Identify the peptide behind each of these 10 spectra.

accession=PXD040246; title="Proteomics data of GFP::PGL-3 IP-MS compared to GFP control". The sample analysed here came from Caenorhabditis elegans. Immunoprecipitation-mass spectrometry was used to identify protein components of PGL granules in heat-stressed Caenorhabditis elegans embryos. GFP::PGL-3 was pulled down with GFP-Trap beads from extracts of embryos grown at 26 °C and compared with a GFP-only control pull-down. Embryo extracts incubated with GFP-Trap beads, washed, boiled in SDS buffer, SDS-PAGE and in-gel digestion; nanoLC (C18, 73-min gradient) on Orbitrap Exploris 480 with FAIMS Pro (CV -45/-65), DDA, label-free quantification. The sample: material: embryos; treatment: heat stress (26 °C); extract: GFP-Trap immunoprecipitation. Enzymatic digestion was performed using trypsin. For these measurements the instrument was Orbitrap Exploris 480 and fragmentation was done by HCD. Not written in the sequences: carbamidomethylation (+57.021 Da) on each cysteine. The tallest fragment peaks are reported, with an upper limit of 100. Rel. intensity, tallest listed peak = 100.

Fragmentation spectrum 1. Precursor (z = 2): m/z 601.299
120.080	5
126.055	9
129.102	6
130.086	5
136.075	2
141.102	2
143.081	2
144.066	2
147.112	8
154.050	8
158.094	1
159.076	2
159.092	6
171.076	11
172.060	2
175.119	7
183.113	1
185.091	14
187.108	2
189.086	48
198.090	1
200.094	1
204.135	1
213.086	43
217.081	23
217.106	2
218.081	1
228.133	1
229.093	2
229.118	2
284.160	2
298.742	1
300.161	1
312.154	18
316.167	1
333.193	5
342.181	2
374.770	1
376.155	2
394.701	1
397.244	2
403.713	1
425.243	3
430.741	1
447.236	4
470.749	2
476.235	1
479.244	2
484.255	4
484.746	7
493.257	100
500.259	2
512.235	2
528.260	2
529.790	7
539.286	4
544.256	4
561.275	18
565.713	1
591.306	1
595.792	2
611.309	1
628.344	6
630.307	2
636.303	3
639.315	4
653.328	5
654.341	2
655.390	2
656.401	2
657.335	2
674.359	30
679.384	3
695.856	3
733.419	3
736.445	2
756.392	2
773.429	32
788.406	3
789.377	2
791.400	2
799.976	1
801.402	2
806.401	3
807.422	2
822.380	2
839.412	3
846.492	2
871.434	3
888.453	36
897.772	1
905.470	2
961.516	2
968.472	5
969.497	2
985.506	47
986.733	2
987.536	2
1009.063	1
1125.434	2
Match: SEPDVLNNWK [99%]
PTMs: none
Chemical formula: C53H80N14O18
Calculated monoisotopic mass: 1200.5775 Da
Source protein: Calponin homology domain-containing protein (ebp-2, Q9XXA2)
Taxon: Caenorhabditis elegans
Identified fragments:
147.11  y1
333.19  y2
447.24  y3
561.28  y4
674.36  y5
773.43  y6
888.45  y7
985.51  y8
493.26  y8++
217.08  b2
129.10  y1-H2O
130.09  y1-NH3
316.17  y2-NH3
657.34  y5-NH3
871.43  y7-NH3
968.47  y8-NH3
484.26  y8-H2O++
484.75  y8-NH3++
189.09  a2
185.09  internal PD-CO
213.09  internal PD
228.13  internal LN
229.09  internal NN
312.15  internal PDV
653.33  internal PDVLNN
159.09  W immonium

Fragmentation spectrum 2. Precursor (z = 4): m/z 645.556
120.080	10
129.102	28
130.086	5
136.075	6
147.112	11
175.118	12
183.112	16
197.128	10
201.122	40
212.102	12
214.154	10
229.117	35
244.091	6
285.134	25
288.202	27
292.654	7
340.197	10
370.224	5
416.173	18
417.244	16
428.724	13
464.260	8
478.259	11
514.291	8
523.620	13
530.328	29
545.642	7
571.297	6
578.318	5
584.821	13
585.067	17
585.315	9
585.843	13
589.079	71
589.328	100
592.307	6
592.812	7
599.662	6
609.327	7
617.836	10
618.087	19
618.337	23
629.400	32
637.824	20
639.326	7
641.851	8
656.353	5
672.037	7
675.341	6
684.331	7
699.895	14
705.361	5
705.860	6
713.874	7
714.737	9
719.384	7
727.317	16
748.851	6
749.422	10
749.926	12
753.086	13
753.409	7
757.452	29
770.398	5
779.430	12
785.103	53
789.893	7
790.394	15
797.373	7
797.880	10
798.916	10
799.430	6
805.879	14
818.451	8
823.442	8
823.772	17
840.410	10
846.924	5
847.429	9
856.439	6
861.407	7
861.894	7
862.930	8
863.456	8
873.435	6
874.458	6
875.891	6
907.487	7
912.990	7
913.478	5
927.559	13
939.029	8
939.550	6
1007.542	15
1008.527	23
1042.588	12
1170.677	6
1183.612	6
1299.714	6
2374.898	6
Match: FHMPVDLENEEDTDKVEEFKK [90%]
PTMs: none
Chemical formula: C113H171N27O40S
Calculated monoisotopic mass: 2578.1897 Da
Source protein: FACT complex subunit ssrp1-B (hmg-3, O01683)
Taxon: Caenorhabditis elegans
Identified fragments:
147.11  y1
779.43  y6
684.33  y11++
748.85  y12++
805.88  y13++
285.13  b2
416.17  b3
727.32  b6
840.41  b7
129.10  y1-H2O
130.09  y1-NH3
675.34  y11-H2O++
797.37  y13-NH3++
861.41  y14-H2O++
861.89  y14-NH3++
120.08  F immonium
797.88  y13-NH3++ 13C

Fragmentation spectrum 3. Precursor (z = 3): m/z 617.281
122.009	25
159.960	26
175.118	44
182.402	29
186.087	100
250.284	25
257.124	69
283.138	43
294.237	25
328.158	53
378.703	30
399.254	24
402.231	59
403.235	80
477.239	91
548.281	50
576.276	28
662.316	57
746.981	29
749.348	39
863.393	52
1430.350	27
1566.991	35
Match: ANAALNSDTENSNASNTR [99%]
PTMs: none
Chemical formula: C70H116N26O33
Calculated monoisotopic mass: 1848.8198 Da
Source protein: Cell division cycle protein 27 homolog (mat-1, Q9N593)
Taxon: Caenorhabditis elegans
Identified fragments:
175.12  y1
477.24  y4
548.28  y5
662.32  y6
749.35  y7
863.39  y8
186.09  b2
257.12  b3
328.16  b4

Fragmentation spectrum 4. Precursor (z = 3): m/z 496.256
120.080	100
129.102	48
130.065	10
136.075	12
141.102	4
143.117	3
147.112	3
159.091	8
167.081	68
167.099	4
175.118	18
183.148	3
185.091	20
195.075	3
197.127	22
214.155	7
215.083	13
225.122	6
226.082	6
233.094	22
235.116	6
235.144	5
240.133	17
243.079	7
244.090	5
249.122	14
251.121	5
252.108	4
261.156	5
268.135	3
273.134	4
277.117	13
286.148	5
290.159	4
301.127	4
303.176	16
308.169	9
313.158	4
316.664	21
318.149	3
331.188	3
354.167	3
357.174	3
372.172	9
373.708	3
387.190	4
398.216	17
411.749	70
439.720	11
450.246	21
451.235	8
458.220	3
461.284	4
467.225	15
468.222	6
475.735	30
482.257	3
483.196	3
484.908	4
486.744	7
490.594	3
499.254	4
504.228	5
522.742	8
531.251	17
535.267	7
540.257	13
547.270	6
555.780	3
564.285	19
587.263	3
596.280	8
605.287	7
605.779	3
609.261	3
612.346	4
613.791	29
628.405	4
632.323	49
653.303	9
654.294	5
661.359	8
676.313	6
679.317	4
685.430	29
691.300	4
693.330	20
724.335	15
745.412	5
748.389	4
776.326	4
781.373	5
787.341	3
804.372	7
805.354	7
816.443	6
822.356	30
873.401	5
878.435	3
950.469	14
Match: QLENWAIPHHNK [99%]
PTMs: none
Chemical formula: C67H99N21O18
Calculated monoisotopic mass: 1485.7477 Da
Source protein: Intersectin-1 (itsn-1, A0A0K3AS36)
Taxon: Caenorhabditis elegans
Identified fragments:
147.11  y1
261.16  y2
398.22  y3
535.27  y4
268.14  y4++
632.32  y5
316.66  y5++
745.41  y6
816.44  y7
129.10  y1-H2O
225.12  b2-NH3
354.17  b3-NH3
467.23  b4-H2O
653.30  b5-H2O
654.29  b5-NH3
724.34  b6-H2O
605.29  b10-NH3++
214.16  a2
159.09  W immonium

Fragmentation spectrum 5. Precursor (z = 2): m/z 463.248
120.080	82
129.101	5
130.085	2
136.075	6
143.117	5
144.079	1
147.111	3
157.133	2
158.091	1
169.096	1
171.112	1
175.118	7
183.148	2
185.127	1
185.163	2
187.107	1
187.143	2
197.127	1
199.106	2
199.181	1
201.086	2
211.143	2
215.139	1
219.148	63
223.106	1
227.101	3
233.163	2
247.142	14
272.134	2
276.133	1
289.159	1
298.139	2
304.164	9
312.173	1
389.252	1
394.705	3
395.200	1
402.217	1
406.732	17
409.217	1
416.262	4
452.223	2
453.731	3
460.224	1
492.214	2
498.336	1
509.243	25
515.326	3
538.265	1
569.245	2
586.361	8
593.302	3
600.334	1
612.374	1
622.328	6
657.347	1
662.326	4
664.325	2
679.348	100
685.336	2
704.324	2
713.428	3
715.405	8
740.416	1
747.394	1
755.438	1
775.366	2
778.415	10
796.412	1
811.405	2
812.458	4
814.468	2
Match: FVGIGYNR [99%]
PTMs: none
Chemical formula: C43H64N12O11
Calculated monoisotopic mass: 924.4818 Da
Source protein: Nucleoporin Nup54 alpha-helical domain-containing protein (npp-1, Q9U3B9)
Taxon: Caenorhabditis elegans
Identified fragments:
175.12  y1
289.16  y2
452.22  y3
509.24  y4
622.33  y5
679.35  y6
778.42  y7
247.14  b2
304.16  b3
158.09  y1-NH3
272.13  y2-NH3
492.21  y4-NH3
662.33  y6-NH3
219.15  a2
143.12  internal GI-CO
171.11  internal GI
120.08  F immonium
136.08  Y immonium

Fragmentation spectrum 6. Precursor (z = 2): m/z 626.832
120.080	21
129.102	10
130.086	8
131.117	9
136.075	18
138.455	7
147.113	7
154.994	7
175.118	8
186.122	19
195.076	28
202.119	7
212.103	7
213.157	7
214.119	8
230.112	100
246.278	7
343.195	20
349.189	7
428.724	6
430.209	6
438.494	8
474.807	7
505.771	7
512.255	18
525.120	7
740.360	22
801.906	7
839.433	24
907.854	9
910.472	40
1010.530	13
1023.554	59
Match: TQLAVLDYMAK [99%]
PTMs: none
Chemical formula: C56H93N13O17S
Calculated monoisotopic mass: 1251.6533 Da
Source protein: BTB domain-containing protein (CELE_R10E4.1, Q21899)
Taxon: Caenorhabditis elegans
Identified fragments:
147.11  y1
349.19  y3
512.26  y4
740.36  y6
839.43  y7
910.47  y8
1023.55  y9
230.11  b2
343.20  b3
129.10  y1-H2O
130.09  y1-NH3
212.10  b2-H2O
202.12  a2
136.08  Y immonium

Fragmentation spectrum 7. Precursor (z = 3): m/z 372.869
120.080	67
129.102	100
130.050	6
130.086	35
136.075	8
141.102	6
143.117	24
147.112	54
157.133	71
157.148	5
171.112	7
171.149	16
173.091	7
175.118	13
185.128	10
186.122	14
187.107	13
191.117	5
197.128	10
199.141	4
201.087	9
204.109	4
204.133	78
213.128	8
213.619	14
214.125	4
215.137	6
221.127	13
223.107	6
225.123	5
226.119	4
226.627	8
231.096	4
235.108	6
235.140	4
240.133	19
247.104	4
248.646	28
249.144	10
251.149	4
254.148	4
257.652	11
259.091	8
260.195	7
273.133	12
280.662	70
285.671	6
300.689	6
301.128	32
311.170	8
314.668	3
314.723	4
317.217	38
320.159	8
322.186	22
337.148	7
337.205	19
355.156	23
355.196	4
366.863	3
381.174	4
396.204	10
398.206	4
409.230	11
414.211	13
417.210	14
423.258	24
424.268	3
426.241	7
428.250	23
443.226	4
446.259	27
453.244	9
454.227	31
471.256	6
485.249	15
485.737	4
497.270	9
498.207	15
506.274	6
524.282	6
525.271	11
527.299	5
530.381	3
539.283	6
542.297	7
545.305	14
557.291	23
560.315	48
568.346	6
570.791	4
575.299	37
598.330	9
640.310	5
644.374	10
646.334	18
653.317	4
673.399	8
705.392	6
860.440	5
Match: QKDVAEELGK [99%]
PTMs: none
Chemical formula: C47H81N13O18
Calculated monoisotopic mass: 1115.5823 Da
Source protein: Splicing factor 3B subunit 3 (teg-4, O44985)
Taxon: Caenorhabditis elegans
Identified fragments:
147.11  y1
204.13  y2
317.22  y3
446.26  y4
575.30  y5
646.33  y6
860.44  y8
471.26  b4
542.30  b5
485.74  b9++
129.10  y1-H2O
130.09  y1-NH3
186.12  y2-H2O
187.11  y2-NH3
428.25  y4-H2O
557.29  y5-H2O
314.67  y6-H2O++
240.13  b2-NH3
120.08  b2-H2O++
355.16  b3-NH3
453.24  b4-H2O
454.23  b4-NH3
524.28  b5-H2O
525.27  b5-NH3
653.32  b6-H2O
366.86  prec-H2O+++

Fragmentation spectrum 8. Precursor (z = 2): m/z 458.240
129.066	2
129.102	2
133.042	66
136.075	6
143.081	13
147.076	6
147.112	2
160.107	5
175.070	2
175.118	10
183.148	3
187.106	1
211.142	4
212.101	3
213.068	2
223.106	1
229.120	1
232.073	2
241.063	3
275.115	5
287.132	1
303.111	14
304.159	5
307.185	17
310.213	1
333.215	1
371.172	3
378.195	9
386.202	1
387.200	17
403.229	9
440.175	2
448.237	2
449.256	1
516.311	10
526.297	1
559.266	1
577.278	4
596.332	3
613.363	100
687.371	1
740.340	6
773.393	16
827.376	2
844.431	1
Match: AACPIVER [99%]
PTMs: only the fixed ones
Chemical formula: C38H66N12O12S
Calculated monoisotopic mass: 914.4644 Da
Source protein: Small ribosomal subunit protein uS7 (rps-5, P49041)
Taxon: Caenorhabditis elegans
Identified fragments:
175.12  y1
304.16  y2
403.23  y3
516.31  y4
613.36  y5
307.19  y5++
773.39  y6
387.20  y6++
844.43  y7
143.08  b2
303.11  b3
287.13  y2-NH3
386.20  y3-NH3
596.33  y5-NH3
378.20  y6-H2O++
275.12  a3
183.15  internal PI-CO
211.14  internal PI
232.07  internal AC
310.21  internal PIV
371.17  internal CPI
133.04  C(cam) immonium

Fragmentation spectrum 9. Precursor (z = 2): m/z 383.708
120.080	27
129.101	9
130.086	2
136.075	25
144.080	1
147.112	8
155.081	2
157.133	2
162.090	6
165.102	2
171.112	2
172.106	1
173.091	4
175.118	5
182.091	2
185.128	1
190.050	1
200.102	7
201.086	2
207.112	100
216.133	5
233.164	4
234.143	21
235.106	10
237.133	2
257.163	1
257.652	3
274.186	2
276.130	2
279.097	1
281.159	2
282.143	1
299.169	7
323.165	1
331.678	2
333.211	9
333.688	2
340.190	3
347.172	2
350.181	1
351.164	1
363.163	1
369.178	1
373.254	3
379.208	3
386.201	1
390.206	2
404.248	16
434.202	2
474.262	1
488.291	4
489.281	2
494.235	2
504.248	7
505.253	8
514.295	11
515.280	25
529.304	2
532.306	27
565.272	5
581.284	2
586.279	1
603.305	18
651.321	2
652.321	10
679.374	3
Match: SFQAVSK [99%]
PTMs: none
Chemical formula: C34H55N9O11
Calculated monoisotopic mass: 765.4021 Da
Source protein: TOG domain-containing protein (gcn-1, B3CJ34)
Taxon: Caenorhabditis elegans
Identified fragments:
147.11  y1
234.14  y2
333.21  y3
404.25  y4
532.31  y5
679.37  y6
340.19  y6++
235.11  b2
363.16  b3
434.20  b4
129.10  y1-H2O
130.09  y1-NH3
216.13  y2-H2O
514.30  y5-H2O
515.28  y5-NH3
257.65  y5-H2O++
331.68  y6-NH3++
207.11  a2
171.11  internal AV
172.11  internal QA-CO
200.10  internal QA
299.17  internal QAV
347.17  internal FQA
386.20  internal QAVS
120.08  F immonium

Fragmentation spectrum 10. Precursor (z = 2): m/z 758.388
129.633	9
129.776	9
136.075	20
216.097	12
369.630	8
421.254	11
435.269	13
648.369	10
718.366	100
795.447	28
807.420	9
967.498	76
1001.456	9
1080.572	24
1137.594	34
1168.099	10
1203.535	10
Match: AGSYGIGDFGAVFVR [90%]
PTMs: none
Chemical formula: C70H102N18O20
Calculated monoisotopic mass: 1514.7518 Da
Source protein: Nucleotide PPase (dod-18, Q18851)
Taxon: Caenorhabditis elegans
Identified fragments:
421.25  y3
795.45  y7
967.50  y9
1080.57  y10
1137.59  y11
216.10  b3
136.08  Y immonium